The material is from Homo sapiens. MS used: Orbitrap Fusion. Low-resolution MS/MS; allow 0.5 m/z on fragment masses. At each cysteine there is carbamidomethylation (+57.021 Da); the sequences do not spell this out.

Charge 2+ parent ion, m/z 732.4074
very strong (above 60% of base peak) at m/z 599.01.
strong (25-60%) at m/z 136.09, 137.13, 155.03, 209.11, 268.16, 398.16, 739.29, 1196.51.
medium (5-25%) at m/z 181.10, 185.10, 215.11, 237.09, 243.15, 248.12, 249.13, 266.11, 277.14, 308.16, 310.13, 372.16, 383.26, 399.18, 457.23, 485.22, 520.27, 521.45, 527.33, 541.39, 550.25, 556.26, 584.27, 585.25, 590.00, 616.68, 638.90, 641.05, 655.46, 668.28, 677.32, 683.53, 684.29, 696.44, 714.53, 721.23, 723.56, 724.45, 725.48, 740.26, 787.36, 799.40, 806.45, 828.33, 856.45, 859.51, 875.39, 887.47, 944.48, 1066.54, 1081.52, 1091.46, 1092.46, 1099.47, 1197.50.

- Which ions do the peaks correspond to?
  m/z 268.16: y2
m/z 383.26: y3
m/z 520.27: y4
m/z 787.36: y7
m/z 1066.54: y9
m/z 398.16: b4
m/z 677.32: b6
m/z 887.47: b8
m/z 944.48: b9
m/z 1081.52: b10
m/z 541.39: b10(2+)
m/z 1196.51: b11
m/z 599.01: b11(2+)
m/z 266.11: b3-17
m/z 859.51: a8
m/z 137.13: y1-18 or b2-18
m/z 155.03: b2 or y1
m/z 655.46: y11(2+) or b12(2+)
m/z 723.56: precursor-18(2+)
m/z 399.18: b4 13C
m/z 1197.50: b11 13C

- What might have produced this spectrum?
  PGQDIR(+10.01)PIGHDIK(+8.01), secure, 99%

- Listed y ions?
  y2, y3, y4, y7 and y9.

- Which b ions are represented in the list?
  b4, b6, b8, b9, b10 and b11.

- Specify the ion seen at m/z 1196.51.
  That peak, m/z 1196.51, is b11: the first 11 residues (PGQDIRPIGHD), charge 1+.

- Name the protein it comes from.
  Gephyrin (GPHN, Q9NQX3), residues 453 to 465.